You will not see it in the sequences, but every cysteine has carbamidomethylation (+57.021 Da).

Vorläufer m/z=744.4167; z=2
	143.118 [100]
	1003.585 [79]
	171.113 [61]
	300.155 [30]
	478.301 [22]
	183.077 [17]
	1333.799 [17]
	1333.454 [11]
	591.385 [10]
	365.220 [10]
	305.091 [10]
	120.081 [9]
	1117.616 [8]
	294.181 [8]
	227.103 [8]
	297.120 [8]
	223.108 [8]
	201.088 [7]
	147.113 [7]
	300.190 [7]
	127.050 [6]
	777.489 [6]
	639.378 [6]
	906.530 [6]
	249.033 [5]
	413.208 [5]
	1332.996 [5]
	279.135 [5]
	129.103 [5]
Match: GIEANPESVLLAFK
Confidence: good, 90%
Cleavages seen: 11 of 13 | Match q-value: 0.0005 | Protein's organism: Sordaria macrospora
Labelled peaks:
mz,ion
143.12,a2
1003.59,y9
171.11,b2
300.16,b3
478.30,y4
183.08,int. EA-H2O
591.39,y5
365.22,y3
120.08,imm. F
1117.62,y10
294.18,y2
227.10,int. PE
201.09,int. EA
147.11,y1
300.19,int. SVL
777.49,y7
906.53,y8
129.10,y1-H2O

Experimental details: Species of origin: Sordaria macrospora. The study compares the proteomes of wild-type Sordaria macrospora sexual spores (ascospores) and vegetative mycelium to understand spore stress resistance. Three biological replicates per stage were analysed by label-free quantitative LC-MS after gel fractionation of each sample. Recorded for this sample: genotype: wild type; medium: SWG medium. For digestion, trypsin was used. The peptide ions were fragmented by HCD; the mass spectrometer was Q Exactive HF.